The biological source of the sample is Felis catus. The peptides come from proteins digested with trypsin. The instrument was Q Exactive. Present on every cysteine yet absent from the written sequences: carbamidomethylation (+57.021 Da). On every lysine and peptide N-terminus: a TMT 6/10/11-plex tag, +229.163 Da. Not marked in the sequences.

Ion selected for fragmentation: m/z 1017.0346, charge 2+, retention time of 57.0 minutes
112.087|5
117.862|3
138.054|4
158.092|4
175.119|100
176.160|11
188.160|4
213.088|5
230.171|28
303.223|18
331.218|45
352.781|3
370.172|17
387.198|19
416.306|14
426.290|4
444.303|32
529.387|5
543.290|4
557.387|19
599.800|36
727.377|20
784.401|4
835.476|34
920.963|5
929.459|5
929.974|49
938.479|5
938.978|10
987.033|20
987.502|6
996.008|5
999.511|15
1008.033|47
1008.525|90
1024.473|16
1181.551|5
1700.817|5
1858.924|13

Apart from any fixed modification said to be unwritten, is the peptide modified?
Negative.

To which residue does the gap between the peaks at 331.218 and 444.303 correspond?
The spacing of 113.085 matches leucine or isoleucine (L/I), whose residue mass is 113.084.

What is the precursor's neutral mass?
In daltons, 2032.055, from (m/z − 1.00728) × 2.

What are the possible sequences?
TIIYDNSNRPSGVPDR
Est. probability: 99%

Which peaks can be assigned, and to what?
175.12 [y1], 1008.53 [p-NH3 2+], 929.97 [b15 2+], 1008.03 [p-H2O 2+], 331.22 [b1], 599.80 [y11 2+], 835.48 [b5], 444.30 [b2], 230.17 [whole tag], 727.38 [y7], 387.20 [y3], 557.39 [b3], 303.22 [a1], 370.17 [y3-NH3], 416.31 [a2], 529.39 [a3], 112.09 [imm R-NH3], 213.09 [int(PD)], 158.09 [y1-NH3], 543.29 [y5], 426.29 [b2-H2O]

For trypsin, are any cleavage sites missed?
Zero missed sites.

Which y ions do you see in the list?
y1, y3, y5, y7 and y11.

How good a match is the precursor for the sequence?
The m/z should be 1017.0343 in theory, so the error is +0.3 ppm.

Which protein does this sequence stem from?
Ig lambda variable (A0A291NH89), residues 61 to 76.